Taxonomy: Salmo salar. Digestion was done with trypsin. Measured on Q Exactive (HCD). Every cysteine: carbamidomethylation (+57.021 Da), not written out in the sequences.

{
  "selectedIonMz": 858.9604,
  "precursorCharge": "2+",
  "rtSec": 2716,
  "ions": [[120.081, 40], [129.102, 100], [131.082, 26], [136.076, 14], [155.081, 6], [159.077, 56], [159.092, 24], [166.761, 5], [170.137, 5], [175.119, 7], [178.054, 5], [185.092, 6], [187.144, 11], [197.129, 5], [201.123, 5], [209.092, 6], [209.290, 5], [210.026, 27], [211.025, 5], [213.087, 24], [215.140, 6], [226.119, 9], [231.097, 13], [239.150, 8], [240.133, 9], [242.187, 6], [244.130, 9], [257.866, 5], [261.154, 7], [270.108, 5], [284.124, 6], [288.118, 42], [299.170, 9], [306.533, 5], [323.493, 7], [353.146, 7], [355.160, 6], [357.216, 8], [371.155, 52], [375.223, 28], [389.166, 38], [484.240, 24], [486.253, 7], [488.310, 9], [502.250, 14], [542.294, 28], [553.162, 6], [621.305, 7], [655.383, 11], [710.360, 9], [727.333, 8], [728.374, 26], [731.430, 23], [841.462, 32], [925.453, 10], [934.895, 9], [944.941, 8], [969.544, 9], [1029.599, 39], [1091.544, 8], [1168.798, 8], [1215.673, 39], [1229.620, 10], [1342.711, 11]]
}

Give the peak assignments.
y_3+ at 375.22, y_4+ at 488.31, y_6+ at 731.43, y_9+ at 1029.60, y_10+ at 1215.67, b_2+ at 159.08, b_3+ at 288.12, b_4+ at 389.17, b_5+ at 502.25, b_11+ at 1229.62, b_12+ at 1342.71, y_3-H2O+ at 357.22, b_3-H2O+ at 270.11, b_4-H2O+ at 371.16, b_5-H2O+ at 484.24, b_7-H2O+ at 727.33, a_2+ at 131.08, int. TL-CO at 187.14, int. TL-H2O at 197.13, int. ET-H2O at 213.09, int. TL at 215.14, int. ET at 231.10, int. LK at 242.19, int. KD at 244.13, int. GIQ at 299.17, immonium W at 159.09

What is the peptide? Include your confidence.
SAETLWGIQKDLKDI (confidence 0.99)